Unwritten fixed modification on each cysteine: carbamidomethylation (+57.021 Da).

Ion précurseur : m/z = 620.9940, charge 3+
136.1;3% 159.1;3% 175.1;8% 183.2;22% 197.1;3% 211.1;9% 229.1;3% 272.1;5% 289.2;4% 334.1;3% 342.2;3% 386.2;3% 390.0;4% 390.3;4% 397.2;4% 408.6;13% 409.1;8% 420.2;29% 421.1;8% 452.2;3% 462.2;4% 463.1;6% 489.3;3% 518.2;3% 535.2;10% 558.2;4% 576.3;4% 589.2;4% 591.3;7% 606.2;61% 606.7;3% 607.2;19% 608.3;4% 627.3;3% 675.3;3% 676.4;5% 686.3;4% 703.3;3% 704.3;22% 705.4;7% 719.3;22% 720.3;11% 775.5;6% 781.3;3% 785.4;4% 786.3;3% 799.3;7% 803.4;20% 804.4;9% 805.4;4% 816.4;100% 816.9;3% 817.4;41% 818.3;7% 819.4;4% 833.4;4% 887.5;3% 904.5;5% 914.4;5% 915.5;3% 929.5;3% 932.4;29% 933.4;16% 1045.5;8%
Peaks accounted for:
175.1 y1
289.2 y2
420.2 y3
535.2 y4
606.2 y5
719.3 y6
816.4 y7
408.6 y7 2+
929.5 y8
462.2 b3
591.3 b4
704.3 b5
803.4 b6
932.4 b7
1045.5 b8
272.1 y2-NH3
518.2 y4-NH3
589.2 y5-NH3
799.3 y7-NH3
686.3 b5-H2O
785.4 b6-H2O
914.4 b7-H2O
676.4 a5
159.1 W immonium
421.1 y3 isotope
705.4 b5 isotope
720.3 y6 isotope
804.4 b6 isotope
933.4 b7 isotope
Leading candidate: KWFELVEIPIADMNR (prob. 0.99)
Mods: none
Formula: C86H133N21O23S
Explained intensity: 67%
Cleavages seen: 12 of 14
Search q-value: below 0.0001
Organism: Trichodesmium erythraeum
Neutral mass: 1859.960 Da
Residues whose order the peaks leave open: K1-F3

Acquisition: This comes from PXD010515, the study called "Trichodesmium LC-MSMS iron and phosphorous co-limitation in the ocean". Taxonomy: Trichodesmium erythraeum IMS101. Sample conditions: strain: IMS101. The enzyme used for digestion was trypsin. Note that the instrument was Orbitrap Fusion. MS2 resolution: low (0.5 m/z tolerance).